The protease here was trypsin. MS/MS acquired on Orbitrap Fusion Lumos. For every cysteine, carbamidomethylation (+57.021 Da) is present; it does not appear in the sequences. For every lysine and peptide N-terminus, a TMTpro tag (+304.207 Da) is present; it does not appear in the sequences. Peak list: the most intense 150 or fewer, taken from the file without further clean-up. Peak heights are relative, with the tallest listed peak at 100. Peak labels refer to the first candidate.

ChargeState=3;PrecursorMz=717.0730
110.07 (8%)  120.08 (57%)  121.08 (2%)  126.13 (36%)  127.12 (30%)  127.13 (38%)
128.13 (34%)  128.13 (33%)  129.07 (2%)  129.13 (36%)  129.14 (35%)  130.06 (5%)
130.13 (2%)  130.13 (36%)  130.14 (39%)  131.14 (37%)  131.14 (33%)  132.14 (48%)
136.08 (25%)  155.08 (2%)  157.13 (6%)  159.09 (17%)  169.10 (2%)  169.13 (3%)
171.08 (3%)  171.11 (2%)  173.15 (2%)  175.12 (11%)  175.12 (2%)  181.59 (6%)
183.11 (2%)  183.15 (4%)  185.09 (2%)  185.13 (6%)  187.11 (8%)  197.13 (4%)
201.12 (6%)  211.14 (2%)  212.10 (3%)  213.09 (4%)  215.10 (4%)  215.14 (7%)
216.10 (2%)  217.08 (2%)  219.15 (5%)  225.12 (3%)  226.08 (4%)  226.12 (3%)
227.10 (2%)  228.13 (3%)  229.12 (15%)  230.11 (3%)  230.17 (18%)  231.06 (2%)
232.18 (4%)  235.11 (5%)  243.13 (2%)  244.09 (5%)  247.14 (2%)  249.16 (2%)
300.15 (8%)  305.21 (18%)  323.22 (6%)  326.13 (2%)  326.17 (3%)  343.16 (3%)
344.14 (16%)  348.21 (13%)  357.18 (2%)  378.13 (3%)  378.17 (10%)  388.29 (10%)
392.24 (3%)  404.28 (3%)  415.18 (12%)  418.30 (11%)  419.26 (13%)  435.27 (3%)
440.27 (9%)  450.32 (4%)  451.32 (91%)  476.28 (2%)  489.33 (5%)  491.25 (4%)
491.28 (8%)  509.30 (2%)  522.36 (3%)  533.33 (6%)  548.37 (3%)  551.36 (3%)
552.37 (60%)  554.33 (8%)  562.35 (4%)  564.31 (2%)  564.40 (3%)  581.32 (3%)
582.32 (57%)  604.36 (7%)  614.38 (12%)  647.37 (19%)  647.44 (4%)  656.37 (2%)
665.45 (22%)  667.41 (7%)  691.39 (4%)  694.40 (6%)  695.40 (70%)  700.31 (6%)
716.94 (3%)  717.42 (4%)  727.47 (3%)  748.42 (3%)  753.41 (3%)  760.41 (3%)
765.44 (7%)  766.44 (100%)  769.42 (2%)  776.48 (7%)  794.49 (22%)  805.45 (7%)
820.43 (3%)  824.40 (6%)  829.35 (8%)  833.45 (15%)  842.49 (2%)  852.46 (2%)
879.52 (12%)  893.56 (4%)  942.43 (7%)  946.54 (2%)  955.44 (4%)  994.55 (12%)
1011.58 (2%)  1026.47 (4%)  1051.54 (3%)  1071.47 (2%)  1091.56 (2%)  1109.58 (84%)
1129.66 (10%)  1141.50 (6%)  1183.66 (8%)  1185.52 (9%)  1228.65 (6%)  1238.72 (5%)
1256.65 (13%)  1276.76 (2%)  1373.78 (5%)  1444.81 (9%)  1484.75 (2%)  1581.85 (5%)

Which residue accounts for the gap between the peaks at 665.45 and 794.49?
Gap 129.04: glutamate (E), residue mass 129.04.

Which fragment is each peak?
451.32 → y1 +K
552.37 → y2 +T
665.45 → y3 +L
794.49 → y4 +E
893.56 → y5 +V
419.26 → b1 +N
582.32 → b2 +Y
695.40 → b3 +I
766.44 → b4 +A
879.52 → b5 +L
994.55 → b6 +D
1109.58 → b7 +D
1256.65 → b8 +F
1484.75 → b10 +VE
647.44 → y3-H2O
776.48 → y4-H2O
564.31 → b2-H2O
1091.56 → b7-H2O
554.33 → a2
667.41 → a3
1228.65 → a8
157.13 → internal-IA-CO
185.13 → internal-IA
197.13 → internal-LT-H2O
201.12 → internal-LD-CO
215.14 → internal-LT
219.15 → internal-FV-CO
225.12 → internal-EL-H2O
229.12 → internal-LD
231.06 → internal-DD
243.13 → internal-EL
247.14 → internal-FV
300.15 → internal-ALD
344.14 → internal-LDD
378.13 → internal-DDF
415.18 → internal-ALDD
120.08 → Imm-F
136.08 → Imm-Y
305.21 → tag ion
126.13 → reporter ion
127.12 → reporter ion
127.13 → reporter ion
128.13 → reporter ion
128.13 → reporter ion
129.13 → reporter ion
129.14 → reporter ion
130.13 → reporter ion
130.13 → reporter ion
130.14 → reporter ion
131.14 → reporter ion
131.14 → reporter ion
132.14 → reporter ion
121.08 → Imm-F isotope

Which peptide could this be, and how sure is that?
{"NYIALDDFVELTK": "99%"}